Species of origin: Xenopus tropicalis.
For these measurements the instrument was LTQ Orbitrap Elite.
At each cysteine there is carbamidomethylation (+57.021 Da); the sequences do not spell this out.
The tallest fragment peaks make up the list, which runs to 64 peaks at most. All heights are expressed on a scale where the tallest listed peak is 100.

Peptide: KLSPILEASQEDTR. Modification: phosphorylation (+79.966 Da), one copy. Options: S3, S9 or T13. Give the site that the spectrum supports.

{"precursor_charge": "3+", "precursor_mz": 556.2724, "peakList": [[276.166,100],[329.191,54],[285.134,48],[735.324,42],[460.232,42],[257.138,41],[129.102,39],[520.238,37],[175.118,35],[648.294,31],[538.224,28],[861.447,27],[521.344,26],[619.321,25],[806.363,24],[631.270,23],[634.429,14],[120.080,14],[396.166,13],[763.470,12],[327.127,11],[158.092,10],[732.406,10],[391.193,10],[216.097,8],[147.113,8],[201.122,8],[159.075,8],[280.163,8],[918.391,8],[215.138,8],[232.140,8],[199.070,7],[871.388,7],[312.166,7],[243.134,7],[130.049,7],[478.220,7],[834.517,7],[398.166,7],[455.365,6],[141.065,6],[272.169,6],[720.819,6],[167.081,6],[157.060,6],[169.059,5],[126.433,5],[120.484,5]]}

Localization to S3 is in line with b5 at 619.321, y6 at 735.324 and b7 at 861.447; localization to S9 is not. ion(s): y2 at 276.166, y4 at 520.238 and y6 at 735.324 | fits: S3 | does not fit: T13. Position of the modification: S3. Written out: KLS[+79.9663]PILEASQEDTR.

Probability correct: 0.99
Peak identities: int. AS-H2O 141.065, y1-NH3 158.092, int. AS 159.075, y1 175.118, int. LE-CO 215.138, int. SQ 216.097, int. LE 243.134, y2 276.166, y3 391.193, y4 520.238, b5-H3PO4 521.344, b5 619.321, y5-NH3 631.270, b6-H3PO4 634.429, y5 648.294, b6 732.406, y6 735.324, b7-H3PO4 763.470, y7 806.363, b7 861.447